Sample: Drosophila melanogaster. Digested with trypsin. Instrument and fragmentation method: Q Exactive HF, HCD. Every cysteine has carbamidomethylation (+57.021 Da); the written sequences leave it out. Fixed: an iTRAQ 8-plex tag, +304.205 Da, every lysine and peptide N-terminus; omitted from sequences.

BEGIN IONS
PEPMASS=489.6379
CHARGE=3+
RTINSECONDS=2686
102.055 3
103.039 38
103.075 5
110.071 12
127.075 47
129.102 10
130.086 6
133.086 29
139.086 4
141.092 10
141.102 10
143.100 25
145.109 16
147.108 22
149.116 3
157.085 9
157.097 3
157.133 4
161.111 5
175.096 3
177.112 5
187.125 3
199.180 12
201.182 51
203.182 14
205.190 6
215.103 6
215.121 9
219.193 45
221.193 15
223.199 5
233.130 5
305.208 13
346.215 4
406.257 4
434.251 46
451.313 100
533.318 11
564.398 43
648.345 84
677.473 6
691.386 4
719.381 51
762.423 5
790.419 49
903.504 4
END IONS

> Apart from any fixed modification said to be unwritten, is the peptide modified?
Modifications to report: none.

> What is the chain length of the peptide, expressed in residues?
The peptide is 8 residues long.

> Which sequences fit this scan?
EVDAALLK
Estimated probability: 0.99

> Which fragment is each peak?
451.31 → y(1) +K
564.40 → y(2) +L
434.25 → b(1) +E
533.32 → b(2) +V
648.35 → b(3) +D
719.38 → b(4) +A
790.42 → b(5) +A
903.50 → b(6) +L
406.26 → a(1)
691.39 → a(4)
762.42 → a(5)
102.06 → immonium E
305.21 → whole tag

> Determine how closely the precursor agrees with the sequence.
The theoretical value, m/z 489.6395, yields a relative error of -3.2 ppm.